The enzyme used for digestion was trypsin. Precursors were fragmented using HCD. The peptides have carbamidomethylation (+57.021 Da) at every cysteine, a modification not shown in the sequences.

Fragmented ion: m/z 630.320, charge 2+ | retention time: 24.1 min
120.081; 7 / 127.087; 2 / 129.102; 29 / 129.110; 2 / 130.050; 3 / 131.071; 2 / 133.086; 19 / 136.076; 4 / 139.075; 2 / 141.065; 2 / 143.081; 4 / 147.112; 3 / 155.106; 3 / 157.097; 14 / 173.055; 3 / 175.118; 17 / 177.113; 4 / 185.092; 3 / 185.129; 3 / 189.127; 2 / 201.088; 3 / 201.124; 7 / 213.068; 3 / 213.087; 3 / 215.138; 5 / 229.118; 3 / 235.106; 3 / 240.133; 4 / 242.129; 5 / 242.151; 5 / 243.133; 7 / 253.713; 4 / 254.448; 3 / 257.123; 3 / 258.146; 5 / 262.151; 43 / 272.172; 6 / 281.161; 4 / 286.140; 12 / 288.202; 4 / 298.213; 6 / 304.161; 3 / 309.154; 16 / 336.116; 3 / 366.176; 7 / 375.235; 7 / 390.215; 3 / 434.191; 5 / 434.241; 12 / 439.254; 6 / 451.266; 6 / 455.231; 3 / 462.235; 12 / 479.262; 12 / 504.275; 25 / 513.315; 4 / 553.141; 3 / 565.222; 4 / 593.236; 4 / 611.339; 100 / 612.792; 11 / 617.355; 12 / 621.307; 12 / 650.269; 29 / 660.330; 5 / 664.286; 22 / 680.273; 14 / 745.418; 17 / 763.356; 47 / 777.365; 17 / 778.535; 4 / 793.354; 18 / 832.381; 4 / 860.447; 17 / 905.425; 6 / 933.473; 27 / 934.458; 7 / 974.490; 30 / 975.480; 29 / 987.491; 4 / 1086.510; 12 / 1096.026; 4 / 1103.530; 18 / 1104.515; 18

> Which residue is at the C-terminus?
Arginine, i.e. R.

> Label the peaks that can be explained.
mz,ion
175.118,y1
288.202,y2
375.235,y3
504.275,y4
617.355,y5
745.418,y6
860.447,y7
974.490,y8
1103.530,y9
157.097,b1
286.140,b2
1086.510,y9-NH3
129.102,a1
258.146,a2
621.307,p-H2O(2+)

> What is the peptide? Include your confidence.
[Carbamyl]-LENDQIESLR, near certain

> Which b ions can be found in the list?
b1 and b2.

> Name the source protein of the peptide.
Methionine--tRNA ligase, cytoplasmic (MARS1, P56192), residues 805 to 814.

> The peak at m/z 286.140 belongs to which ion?
At m/z 286.140 the ion is b2, which denotes the first 2 residues (LE), charge 1+.

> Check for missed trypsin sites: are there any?
There are none.